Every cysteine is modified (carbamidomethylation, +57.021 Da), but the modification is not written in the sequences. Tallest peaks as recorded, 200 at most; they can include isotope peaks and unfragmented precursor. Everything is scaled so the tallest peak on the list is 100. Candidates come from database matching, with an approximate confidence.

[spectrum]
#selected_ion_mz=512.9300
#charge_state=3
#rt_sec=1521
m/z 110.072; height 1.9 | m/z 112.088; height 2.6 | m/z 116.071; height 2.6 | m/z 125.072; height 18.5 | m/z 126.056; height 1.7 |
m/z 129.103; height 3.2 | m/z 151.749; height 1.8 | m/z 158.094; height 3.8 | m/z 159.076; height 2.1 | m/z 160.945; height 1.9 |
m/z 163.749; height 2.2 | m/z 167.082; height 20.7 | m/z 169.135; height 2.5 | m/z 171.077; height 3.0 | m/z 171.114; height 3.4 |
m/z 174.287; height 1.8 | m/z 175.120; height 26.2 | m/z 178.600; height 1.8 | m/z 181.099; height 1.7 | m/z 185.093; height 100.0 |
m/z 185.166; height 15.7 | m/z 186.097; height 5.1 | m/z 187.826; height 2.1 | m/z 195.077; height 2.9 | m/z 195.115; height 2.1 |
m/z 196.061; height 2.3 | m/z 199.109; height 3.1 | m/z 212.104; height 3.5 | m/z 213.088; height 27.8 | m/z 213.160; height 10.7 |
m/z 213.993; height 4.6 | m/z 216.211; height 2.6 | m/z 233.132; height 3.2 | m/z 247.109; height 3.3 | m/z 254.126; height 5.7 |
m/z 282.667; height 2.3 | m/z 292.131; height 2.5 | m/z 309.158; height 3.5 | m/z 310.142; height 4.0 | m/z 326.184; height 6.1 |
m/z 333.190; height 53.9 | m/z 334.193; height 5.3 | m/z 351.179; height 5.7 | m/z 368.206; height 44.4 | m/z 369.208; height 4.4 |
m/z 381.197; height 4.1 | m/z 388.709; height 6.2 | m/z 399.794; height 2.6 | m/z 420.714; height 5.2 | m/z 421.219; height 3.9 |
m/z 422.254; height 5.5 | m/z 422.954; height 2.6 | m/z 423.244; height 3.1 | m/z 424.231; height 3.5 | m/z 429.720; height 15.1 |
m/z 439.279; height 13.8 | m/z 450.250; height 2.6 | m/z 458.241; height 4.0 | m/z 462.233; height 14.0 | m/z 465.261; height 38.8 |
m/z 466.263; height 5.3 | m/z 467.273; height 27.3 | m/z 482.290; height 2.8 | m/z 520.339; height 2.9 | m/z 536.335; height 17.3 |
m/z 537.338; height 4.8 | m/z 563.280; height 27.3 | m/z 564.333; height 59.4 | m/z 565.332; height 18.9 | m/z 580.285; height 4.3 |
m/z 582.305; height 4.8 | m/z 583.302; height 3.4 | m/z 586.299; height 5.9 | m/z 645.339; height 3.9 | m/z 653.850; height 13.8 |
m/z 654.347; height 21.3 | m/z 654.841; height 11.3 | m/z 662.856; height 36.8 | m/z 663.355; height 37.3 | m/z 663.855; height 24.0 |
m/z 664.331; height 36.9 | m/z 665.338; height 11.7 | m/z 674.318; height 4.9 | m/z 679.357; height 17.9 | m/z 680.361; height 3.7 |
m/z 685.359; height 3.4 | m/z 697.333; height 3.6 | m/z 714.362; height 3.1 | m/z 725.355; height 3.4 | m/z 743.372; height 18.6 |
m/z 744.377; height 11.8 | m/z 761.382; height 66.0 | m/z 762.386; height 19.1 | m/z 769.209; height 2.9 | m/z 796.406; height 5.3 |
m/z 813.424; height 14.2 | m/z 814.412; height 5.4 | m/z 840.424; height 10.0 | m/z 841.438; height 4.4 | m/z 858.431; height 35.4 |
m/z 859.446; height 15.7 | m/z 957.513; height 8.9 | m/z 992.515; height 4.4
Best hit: DPPNRVPPTTEGTR
Reliability: high
Mods: none
Intensity explained: 69%
Source protein: Rho GTPase-activating protein SYDE1 (SYDE1, Q6ZW31)
Position in protein: 502-515
Residues whose order the peaks leave open: D1-P2, N4-R5, G12-T13
Marked peaks: 112.09 imm R-17, 158.09 y1-17, 159.08 GT internal, 171.11 PT-28 internal, 175.12 y1, 181.10 PT-18 internal, 185.09 a2, 186.10 a2 13C, 195.08 b2-18, 195.12 PP internal, 199.11 PT internal, 212.10 PN internal, 213.09 b2, 292.13 b3-18, 309.16 PPN internal, 310.14 b3, 333.19 y3, 334.19 y3 13C, 368.21 PNR internal, 369.21 PNR internal 13C, 381.20 y7(2+), 388.71 b7(2+), 420.71 y8-18(2+), 421.22 y8-18(2+) 13C, 429.72 y8(2+), 462.23 y4, 465.26 PPNR internal, 466.26 PPNR internal 13C, 467.27 PNRV internal, 563.28 y5, 580.29 b5, 653.85 y12-18(2+), 654.35 y12-17(2+), 662.86 y12(2+), 663.36 y12(2+) 13C, 663.86 y12(2+) 13C2, 664.33 y6, 665.34 y6 13C, 679.36 b6, 680.36 b6 13C, 743.37 y7-18, 744.38 y7-18 13C, 761.38 y7, 762.39 y7 13C, 840.42 y8-18, 858.43 y8, 957.51 y9

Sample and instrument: Source organism: Homo sapiens. Proteolysis: trypsin. MS2 fragmentation method: HCD.